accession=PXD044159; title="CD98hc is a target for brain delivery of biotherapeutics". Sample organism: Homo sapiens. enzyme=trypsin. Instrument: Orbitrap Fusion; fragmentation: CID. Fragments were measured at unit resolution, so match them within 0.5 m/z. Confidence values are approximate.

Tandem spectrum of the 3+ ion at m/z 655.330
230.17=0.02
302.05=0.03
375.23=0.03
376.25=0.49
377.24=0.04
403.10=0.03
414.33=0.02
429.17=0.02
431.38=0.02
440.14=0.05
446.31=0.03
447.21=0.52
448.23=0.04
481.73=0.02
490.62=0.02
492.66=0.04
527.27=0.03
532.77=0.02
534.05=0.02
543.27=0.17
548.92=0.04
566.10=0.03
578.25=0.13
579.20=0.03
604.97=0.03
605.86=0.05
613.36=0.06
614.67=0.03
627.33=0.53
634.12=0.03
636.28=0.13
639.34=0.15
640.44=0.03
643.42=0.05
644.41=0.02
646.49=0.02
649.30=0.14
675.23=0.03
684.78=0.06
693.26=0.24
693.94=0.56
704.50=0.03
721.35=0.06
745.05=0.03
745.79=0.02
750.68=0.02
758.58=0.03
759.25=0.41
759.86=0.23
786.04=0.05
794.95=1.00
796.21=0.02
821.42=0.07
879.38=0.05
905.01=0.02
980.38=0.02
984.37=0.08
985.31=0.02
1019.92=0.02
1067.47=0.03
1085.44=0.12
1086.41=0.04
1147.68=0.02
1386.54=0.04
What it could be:
- [+229.1629]-YWGGQYTWDMAK[+229.1629] (prob. 99%)
Monoisotopic mass: 1962.9704 Da
Explained intensity: 77%
Bond coverage: 6 of 11
Protein match: Fibrinogen beta chain (FGB, P02675)
Position in protein: 447-458
Cleavage: one end was not made by the enzyme
Order not fixed by the main ion series: Y1-Q5, W8-D9
Peaks accounted for: 376.25 -> y1, 447.21 -> y2, 578.25 -> y3, 879.38 -> y5, 440.14 -> y5 2+, 980.38 -> y6, 490.62 -> y6 2+, 821.42 -> b5, 984.37 -> b6, 492.66 -> b6 2+, 1085.44 -> b7, 543.27 -> b7 2+, 1386.54 -> b9, 693.94 -> b9 2+, 759.25 -> b10 2+, 794.95 -> b11 2+, 1067.47 -> b7-H2O, 627.33 -> b8-H2O 2+ or y8-H2O 2+, 636.28 -> b3 or y8 2+, 693.26 -> y4 or b4, 649.30 -> p-H2O 3+, 377.24 -> y1 isotope, 448.23 -> y2 isotope, 985.31 -> b6 isotope, 1086.41 -> b7 isotope